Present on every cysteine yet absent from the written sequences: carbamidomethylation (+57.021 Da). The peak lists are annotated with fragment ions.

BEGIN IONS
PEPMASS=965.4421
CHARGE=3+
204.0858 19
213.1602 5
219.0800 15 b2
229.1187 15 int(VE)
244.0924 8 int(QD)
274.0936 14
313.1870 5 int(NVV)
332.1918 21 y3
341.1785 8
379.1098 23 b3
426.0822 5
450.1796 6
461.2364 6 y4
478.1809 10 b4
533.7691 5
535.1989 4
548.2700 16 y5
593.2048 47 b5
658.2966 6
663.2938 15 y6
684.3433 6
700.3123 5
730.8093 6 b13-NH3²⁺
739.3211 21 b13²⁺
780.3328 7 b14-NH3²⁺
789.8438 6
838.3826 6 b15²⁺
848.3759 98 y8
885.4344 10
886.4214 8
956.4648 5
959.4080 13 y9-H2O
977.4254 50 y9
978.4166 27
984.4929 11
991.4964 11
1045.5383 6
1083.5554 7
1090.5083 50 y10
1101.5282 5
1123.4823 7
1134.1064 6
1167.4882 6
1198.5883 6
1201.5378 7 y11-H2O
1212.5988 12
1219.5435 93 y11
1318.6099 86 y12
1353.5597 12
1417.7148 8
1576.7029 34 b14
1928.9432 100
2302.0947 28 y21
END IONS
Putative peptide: M[Oxidation]ACVDPSTKDELNVVEIEGQDSEGQK - confident, 99%
Mods: oxidation on M1; Mass error: +3.0 ppm; Share of listed intensity explained: 67%

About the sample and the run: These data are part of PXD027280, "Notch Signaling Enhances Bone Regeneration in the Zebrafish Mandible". Species of origin: Danio rerio. The peptides come from proteins digested with trypsin. MS used: Q Exactive HF. These are deconvoluted peaks, so an ion of higher charge, the precursor included, can appear at its 1+ m/z.